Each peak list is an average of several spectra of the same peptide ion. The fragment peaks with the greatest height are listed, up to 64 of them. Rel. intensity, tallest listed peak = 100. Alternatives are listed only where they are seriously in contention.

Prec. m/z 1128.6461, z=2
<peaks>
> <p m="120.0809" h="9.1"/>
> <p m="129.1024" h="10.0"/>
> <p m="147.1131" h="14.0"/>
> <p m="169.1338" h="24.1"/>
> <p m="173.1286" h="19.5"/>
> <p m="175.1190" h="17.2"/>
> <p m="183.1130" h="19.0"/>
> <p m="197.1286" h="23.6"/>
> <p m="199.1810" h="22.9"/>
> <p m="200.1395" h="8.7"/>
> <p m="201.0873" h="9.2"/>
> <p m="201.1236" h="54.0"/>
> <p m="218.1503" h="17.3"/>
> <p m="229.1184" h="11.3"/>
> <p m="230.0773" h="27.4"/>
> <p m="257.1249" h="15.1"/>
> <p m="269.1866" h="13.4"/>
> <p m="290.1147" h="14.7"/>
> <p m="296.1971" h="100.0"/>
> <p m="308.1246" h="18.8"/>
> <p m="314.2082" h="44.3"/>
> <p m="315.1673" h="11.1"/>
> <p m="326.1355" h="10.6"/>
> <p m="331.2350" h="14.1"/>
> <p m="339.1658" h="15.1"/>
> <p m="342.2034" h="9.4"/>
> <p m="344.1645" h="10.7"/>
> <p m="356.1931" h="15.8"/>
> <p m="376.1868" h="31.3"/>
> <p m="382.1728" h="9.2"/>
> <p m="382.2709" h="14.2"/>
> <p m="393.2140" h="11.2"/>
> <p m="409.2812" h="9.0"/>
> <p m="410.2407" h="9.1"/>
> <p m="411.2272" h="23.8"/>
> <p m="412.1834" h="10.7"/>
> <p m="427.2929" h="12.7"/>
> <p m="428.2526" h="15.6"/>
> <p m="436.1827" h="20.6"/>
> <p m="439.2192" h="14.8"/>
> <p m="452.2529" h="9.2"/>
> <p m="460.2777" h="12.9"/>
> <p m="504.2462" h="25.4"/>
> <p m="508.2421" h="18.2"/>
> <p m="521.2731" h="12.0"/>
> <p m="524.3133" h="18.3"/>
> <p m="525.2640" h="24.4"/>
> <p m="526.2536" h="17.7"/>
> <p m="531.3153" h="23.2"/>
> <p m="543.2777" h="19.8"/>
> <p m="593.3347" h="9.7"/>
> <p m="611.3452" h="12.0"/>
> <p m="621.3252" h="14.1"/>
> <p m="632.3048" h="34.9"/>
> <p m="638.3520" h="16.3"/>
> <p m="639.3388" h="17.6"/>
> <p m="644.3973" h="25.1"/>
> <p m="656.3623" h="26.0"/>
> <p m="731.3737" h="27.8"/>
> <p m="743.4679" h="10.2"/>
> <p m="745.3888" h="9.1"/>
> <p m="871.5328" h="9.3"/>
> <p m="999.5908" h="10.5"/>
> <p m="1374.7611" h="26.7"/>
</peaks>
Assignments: 147.11 [y_1 +K]; 218.15 [y_2 +A]; 331.24 [y_3 +L]; 460.28 [y_4 +E]; 531.32 [y_5 +A]; 644.40 [y_6 +L]; 743.47 [y_7 +V]; 871.53 [y_8 +Q]; 999.59 [y_9 +Q]; 1374.76 [y_12 +PVY[Oxidation]]; 201.12 [b_2 +LS]; 314.21 [b_3 +L]; 427.29 [b_4 +L]; 656.36 [b_6 +ND]; 129.10 [y_1-H2O]; 200.14 [y_2-H2O]; 183.11 [b_2-H2O]; 296.20 [b_3-H2O]; 409.28 [b_4-H2O]; 524.31 [b_5-NH3]; 638.35 [b_6-H2O]; 173.13 [a_2]; 169.13 [int. PV-CO]; 197.13 [int. PV]; 201.09 [int. AE]; 229.12 [int. DI]; 230.08 [int. ND]; 257.12 [int. QQ]; 308.12 [int. Y[Oxidation]Q]; 342.20 [int. DIL]; 356.19 [int. QQV]; 376.19 [int. PVY[Oxidation]]; 428.25 [int. SLLN]; 436.18 [int. Y[Oxidation]QQ]; 504.25 [int. PVY[Oxidation]Q]; 632.30 [int. PVY[Oxidation]QQ]; 731.37 [int. PVY[Oxidation]QQV]
Candidate: LSLLNDILPVY[Oxidation]QQVLAELAK
Match confidence: 99%
Intensity explained: 68% | Cleavages seen: 14 of 19 | Protein match: 5-methyltetrahydropteroyltriglutamate--homocysteine methyltransferase (metE, P25665) | Residues: 181-200 | Protein's organism: Escherichia coli | Stretches of unproven order: L1-S2, N5-D6, P9-Y11

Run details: The sample originates from Escherichia coli. The technique used to fragment the peptides was HCD.